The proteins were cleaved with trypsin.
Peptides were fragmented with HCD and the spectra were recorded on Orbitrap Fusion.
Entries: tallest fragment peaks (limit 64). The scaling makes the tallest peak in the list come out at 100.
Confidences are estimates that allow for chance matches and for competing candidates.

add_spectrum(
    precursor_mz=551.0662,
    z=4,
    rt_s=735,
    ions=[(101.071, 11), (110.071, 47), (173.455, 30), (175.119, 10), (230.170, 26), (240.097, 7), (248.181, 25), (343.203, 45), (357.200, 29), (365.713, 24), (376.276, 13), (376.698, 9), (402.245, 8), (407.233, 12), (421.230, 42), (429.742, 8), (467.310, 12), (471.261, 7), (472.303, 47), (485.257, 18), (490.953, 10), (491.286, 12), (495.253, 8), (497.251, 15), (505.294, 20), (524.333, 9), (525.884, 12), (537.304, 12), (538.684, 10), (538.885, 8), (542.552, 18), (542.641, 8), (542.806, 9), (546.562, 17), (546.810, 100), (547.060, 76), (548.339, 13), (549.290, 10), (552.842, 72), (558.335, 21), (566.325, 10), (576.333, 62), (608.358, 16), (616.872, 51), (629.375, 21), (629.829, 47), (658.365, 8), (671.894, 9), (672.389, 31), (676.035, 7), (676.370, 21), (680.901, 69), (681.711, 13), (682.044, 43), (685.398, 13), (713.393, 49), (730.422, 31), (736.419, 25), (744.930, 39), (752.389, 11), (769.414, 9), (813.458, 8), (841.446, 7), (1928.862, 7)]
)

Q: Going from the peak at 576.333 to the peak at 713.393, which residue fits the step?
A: A difference of 137.060 is observed; it matches histidine (H), residue mass 137.059.

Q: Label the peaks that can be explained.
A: [(376.276, "y1+ +K[+229.1629]"), (467.310, "y4++ +K[+229.1629]AE"), (524.333, "y5++ +N"), (552.842, "y6++ +G"), (616.872, "y7++ +Q"), (680.901, "y8++ +Q"), (744.930, "y9++ +Q"), (407.233, "y10++++ +H"), (505.294, "b2+ +[+229.1629]-FQ"), (576.333, "b3+ +A"), (713.393, "b4+ +H"), (357.200, "b4++"), (841.446, "b5+ +Q"), (421.230, "b5++"), (485.257, "b6++ +Q"), (549.290, "b7++ +Q"), (542.641, "b10+++ +GNK[+229.1629]"), (608.358, "y7-NH3++"), (671.894, "y8-H2O++"), (672.389, "y8-NH3++"), (736.419, "y9-NH3++"), (548.339, "a3+"), (685.398, "a4+"), (813.458, "a5+"), (546.562, "prec-H2O++++"), (546.810, "prec-NH3++++"), (101.071, "immonium Q"), (110.071, "immonium H"), (230.170, "cleaved tag"), (547.060, "prec-NH3++++ isotope")]

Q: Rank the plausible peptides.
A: [+229.1629]-FQAHQQQGNK[+229.1629]AEK[+229.1629] [0.99]